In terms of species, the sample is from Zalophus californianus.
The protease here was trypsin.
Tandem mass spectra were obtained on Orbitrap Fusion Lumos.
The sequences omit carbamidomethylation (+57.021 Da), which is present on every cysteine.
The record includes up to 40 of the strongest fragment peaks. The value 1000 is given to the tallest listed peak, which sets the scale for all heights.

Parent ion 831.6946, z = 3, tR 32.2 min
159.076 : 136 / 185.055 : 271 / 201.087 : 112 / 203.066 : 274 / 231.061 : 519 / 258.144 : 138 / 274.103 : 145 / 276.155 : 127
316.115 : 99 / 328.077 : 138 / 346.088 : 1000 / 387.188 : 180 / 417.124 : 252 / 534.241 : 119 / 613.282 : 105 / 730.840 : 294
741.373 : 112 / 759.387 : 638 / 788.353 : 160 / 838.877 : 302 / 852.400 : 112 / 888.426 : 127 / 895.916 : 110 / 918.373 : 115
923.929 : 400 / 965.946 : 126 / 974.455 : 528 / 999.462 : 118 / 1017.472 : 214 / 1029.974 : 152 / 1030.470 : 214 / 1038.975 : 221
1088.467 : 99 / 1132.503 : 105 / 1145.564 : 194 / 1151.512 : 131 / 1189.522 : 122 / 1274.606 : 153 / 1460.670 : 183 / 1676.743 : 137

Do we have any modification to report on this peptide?
No, nothing to report.

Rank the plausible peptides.
DDDAETGLTDGEEKEEPKEEEK
Certainty: very high

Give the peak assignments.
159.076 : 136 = int(TG) / 185.055 : 271 = unassigned / 201.087 : 112 = int(AE) / 203.066 : 274 = a2 / 231.061 : 519 = b2 / 258.144 : 138 = y2-H2O / 274.103 : 145 = int(TDG) / 276.155 : 127 = y2
316.115 : 99 = int(DAE) / 328.077 : 138 = b3-H2O / 346.088 : 1000 = b3 / 387.188 : 180 = y3-H2O / 417.124 : 252 = b4 / 534.241 : 119 = y4 / 613.282 : 105 = int(PKEEE) / 730.840 : 294 = y12++
741.373 : 112 = y6-H2O / 759.387 : 638 = y6 / 788.353 : 160 = y13++ / 838.877 : 302 = y14++ / 852.400 : 112 = unassigned / 888.426 : 127 = y7 / 895.916 : 110 = unassigned / 918.373 : 115 = b9
923.929 : 400 = y16++ / 965.946 : 126 = y17-NH3++ / 974.455 : 528 = y17++ / 999.462 : 118 = y8-H2O / 1017.472 : 214 = y8 / 1029.974 : 152 = y18-H2O++ / 1030.470 : 214 = y18-NH3++ / 1038.975 : 221 = y18++
1088.467 : 99 = unassigned / 1132.503 : 105 = unassigned / 1145.564 : 194 = y9 / 1151.512 : 131 = unassigned / 1189.522 : 122 = y21++ / 1274.606 : 153 = y10 / 1460.670 : 183 = y12 / 1676.743 : 137 = y14

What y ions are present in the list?
y2, y4, y6, y7, y8, y9, y10, y12, y13, y14, y16, y17, y18 and y21.

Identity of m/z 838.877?
The m/z 838.877 peak is y14++, meaning the last 14 residues (TDGEEKEEPKEEEK), charge 2+.

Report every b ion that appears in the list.
b2, b3, b4 and b9.